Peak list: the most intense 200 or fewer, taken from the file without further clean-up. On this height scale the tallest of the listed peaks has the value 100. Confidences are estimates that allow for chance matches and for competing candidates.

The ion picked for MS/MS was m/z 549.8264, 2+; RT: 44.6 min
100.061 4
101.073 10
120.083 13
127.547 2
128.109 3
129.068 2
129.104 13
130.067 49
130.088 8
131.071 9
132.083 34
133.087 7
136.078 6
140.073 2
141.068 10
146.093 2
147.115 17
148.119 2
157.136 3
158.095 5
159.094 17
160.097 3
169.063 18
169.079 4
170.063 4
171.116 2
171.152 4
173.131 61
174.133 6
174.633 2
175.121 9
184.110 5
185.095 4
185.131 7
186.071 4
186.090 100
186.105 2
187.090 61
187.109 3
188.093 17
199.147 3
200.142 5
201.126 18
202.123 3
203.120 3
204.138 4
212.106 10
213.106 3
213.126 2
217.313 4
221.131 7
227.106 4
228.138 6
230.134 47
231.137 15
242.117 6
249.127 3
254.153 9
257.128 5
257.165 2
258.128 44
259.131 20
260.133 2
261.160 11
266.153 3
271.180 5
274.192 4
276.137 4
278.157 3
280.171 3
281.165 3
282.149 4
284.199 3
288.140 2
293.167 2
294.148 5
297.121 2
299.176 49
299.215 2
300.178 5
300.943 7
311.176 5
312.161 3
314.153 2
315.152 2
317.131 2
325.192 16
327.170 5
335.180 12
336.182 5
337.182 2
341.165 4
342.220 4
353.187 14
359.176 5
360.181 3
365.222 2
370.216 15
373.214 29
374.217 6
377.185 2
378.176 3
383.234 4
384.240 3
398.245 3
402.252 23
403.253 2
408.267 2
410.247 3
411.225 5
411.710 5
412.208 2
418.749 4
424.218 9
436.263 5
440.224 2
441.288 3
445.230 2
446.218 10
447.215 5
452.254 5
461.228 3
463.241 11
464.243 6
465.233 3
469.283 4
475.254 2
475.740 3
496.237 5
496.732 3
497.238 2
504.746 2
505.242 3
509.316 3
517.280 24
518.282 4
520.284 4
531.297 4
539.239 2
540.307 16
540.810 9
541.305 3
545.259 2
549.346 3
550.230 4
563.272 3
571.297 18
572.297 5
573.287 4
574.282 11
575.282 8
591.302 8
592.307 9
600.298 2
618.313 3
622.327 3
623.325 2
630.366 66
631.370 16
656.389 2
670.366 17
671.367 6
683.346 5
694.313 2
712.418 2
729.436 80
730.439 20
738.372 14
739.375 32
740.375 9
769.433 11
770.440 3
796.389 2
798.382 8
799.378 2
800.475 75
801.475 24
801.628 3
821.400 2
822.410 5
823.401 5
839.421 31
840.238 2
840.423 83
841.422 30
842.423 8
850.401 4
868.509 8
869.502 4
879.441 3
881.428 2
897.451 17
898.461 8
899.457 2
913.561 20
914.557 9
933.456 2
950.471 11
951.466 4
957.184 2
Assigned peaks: 186.090 = b2; 729.436 = y6; 800.475 = y7; 630.366 = y5; 299.176 = b3; 801.475 = y7 M+1; 517.280 = y4; 402.252 = y3; 913.561 = y8; 730.439 = y6 M+1; 169.063 = b2-NH3; 631.370 = y5 M+1; 370.216 = b4; 353.187 = b4-NH3; 101.073 = imm(Q); 914.557 = y8 M+1; 175.121 = y1; 158.095 = a2; 271.180 = a3; 452.254 = b5-NH3; 300.178 = b3 M+1; 274.192 = y2; 282.149 = b3-NH3; 469.283 = b5; 342.220 = a4; 518.282 = y4 M+1; 398.245 = internal NLAV; 441.288 = a5; 284.199 = internal LAV; 281.165 = b3-H2O; 384.240 = y3-H2O; 403.253 = y3 M+1; 257.165 = y2-NH3; 365.222 = y6(2+)
Best hit: ANLAVIDQVR
Chance of being right: 99%
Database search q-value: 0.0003
Precursor neutral mass: 1097.638 Da
Residues the ladder does not order: A1-N2
Looks chimeric with: TVVDYFPEK (2+, m/z 549.29): 147.115 = y1; 201.126 = b2; 373.214 = y3; 520.284 = y4; 683.346 = y5; 798.382 = y6; 897.451 = y7; 951.466 = b8

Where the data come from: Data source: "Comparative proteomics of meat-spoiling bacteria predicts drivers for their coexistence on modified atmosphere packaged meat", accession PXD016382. Recorded for this sample: material: bacterial cells; medium: meat simulation medium; time: exponential growth phase. The digesting enzyme was trypsin. Measured on Q Exactive HF-X (HCD).